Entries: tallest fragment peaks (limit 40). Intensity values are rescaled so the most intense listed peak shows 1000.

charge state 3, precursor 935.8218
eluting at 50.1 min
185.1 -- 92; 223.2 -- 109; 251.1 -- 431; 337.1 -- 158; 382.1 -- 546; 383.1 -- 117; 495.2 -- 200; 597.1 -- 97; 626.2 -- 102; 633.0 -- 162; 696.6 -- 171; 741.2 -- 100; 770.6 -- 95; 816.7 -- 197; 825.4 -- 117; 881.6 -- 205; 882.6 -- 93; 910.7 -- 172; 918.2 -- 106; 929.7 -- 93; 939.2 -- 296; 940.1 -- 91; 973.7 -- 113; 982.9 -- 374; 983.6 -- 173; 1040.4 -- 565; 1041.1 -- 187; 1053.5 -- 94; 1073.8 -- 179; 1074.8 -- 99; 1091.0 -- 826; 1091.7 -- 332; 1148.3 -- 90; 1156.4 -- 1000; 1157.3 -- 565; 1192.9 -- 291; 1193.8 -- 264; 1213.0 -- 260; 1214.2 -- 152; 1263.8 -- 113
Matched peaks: y6 at 696.6, y8 at 881.6, y11 at 1192.9, y11 2+ at 597.1, y12 at 1263.8, y15 2+ at 825.4, y17 2+ at 910.7, y18 2+ at 939.2, y19 2+ at 982.9, y20 2+ at 1040.4, y21 2+ at 1091.0, y23 2+ at 1213.0, b2 at 251.1, b3 at 382.1, b4 at 495.2, b5 at 626.2, y15-H2O 2+ at 816.7, y19-H2O 2+ at 973.7, a2 at 223.2, y22 2+ or b11 at 1156.4, b3 isotope at 383.1, y8 isotope at 882.6, y11 isotope at 1193.8
Rank 1: SYMIMTDSGGIQEEAPTLGKPVLVLR
Confidence: almost certain
Calculated mass: 2804.4452 Da; Precursor mass error: -0.6 ppm; Explained intensity: 71%; Bonds covered: 13 of 25; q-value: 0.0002; Source protein: UDP-N-acetylglucosamine 2-epimerase (non-hydrolyzing) (Ccel_0262, B8I569); Residues: 660-685; Taxon: Ruminiclostridium cellulolyticum; Measured neutral mass: 2804.444 Da

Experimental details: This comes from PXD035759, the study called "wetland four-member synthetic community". The sample: organism: Ruminiclostridium cellulolyticum + Desulfovibrio vulgaris + Methanospirillum hungatei + Methanosaeta concilii; strain: H10 + Hildenborough + JF-1 + GP6; material: cells (quad-culture cell pellet); medium: modified VM medium with 10 g/L cellulose. Enzymatic digestion was performed using trypsin. Spectra were recorded on LTQ Orbitrap Elite using HCD fragmentation. Fragment tolerance: 0.5 m/z.